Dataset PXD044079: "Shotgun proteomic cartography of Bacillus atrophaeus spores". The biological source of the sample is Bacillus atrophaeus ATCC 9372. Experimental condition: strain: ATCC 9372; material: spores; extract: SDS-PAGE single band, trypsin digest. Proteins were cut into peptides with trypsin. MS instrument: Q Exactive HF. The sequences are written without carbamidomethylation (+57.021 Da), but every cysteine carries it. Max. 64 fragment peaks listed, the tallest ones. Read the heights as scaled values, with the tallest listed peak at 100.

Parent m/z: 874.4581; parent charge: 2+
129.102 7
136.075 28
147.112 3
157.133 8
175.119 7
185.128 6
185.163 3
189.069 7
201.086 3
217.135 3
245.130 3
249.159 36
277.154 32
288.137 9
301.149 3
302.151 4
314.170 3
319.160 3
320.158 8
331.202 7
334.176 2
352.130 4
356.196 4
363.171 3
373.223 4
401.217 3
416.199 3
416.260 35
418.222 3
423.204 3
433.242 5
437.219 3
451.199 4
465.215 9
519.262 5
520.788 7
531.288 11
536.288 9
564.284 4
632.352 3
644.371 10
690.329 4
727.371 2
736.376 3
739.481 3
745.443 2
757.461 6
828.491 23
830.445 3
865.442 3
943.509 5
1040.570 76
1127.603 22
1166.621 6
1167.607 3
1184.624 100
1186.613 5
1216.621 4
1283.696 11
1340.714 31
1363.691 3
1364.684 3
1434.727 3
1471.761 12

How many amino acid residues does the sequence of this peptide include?
Residue count: 17.

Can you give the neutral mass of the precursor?
M = (m/z − 1.00728) × 2 = 1746.902 Da.

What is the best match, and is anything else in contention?
YLMGVGSPDALIDGALR - secure

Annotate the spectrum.
imm(Y)	136.075
AL-CO internal	157.133
y1	175.119
AL internal	185.128
MG internal	189.069
LM-CO internal	217.135
LM internal	245.130
a2	249.159
b2	277.154
MGV internal	288.137
GVGS internal	301.149
LMG internal	302.151
y4	416.260
a4	437.219
b4	465.215
y10++	520.788
y5	531.288
a5	536.288
b5	564.284
y6	644.371
b7-H2O	690.329
y15-H2O++	727.371
y15++	736.376
y7	757.461
y8	828.491
precursor-H2O++	865.442
y9	943.509
y10	1040.570
y11	1127.603
y12-H2O	1166.621
y12-NH3	1167.607
y12	1184.624
y13	1283.696
y14	1340.714
y15	1471.761

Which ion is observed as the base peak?
m/z 1184.624 = y12; the last 12 residues (GSPDALIDGALR), charge 1+.

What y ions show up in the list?
y1, y4, y5, y6, y7, y8, y9, y10, y11, y12, y13, y14 and y15.

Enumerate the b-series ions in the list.
b2, b4 and b5.